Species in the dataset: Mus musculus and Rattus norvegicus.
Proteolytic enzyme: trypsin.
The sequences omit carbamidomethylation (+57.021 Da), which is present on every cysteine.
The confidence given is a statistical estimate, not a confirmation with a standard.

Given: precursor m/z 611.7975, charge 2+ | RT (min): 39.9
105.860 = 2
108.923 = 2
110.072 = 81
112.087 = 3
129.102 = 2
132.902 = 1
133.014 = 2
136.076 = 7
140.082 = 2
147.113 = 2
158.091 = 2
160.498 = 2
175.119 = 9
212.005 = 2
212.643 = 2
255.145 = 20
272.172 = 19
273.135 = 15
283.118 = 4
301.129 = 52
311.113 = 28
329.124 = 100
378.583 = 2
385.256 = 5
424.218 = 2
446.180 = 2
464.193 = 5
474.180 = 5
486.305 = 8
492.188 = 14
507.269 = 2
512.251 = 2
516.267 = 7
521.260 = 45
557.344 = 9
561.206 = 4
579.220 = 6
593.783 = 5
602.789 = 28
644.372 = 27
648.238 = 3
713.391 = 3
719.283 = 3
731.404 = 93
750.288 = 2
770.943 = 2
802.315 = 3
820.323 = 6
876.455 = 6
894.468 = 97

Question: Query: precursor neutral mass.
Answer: 1221.580 Da; that is (m/z − 1.00728) times 2.

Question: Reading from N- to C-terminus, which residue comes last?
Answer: R = arginine.

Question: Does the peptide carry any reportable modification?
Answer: Yes. Modification(s): formylation on the N-terminus.

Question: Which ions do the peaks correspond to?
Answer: 110.07 immonium H | 112.09 immonium R-NH3 | 136.08 immonium Y | 158.09 y1-NH3 | 175.12 y1 | 255.15 y2-NH3 | 272.17 y2 | 301.13 a2 | 311.11 b2-H2O | 329.12 b2 | 385.26 y3 | 464.19 a3 | 474.18 b3-H2O | 486.31 y4 | 492.19 b3 | 516.27 y9 2+ | 557.34 y5 | 561.21 b4-H2O | 579.22 b4 | 602.79 prec-H2O 2+ | 644.37 y6 | 648.24 b5-H2O | 713.39 y7-H2O | 719.28 b6-H2O | 731.40 y7 | 820.32 b7-H2O | 876.46 y8-H2O | 894.47 y8

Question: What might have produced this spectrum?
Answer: (+27.99)-YHYSSATIPR
Match probability: 90%

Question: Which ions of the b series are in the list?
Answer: b2, b3 and b4.

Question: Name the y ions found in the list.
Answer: y1, y2, y3, y4, y5, y6, y7, y8 and y9.

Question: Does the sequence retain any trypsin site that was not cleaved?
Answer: There are none.

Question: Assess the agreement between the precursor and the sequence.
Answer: Expected m/z 611.7962; deviation +2.1 ppm.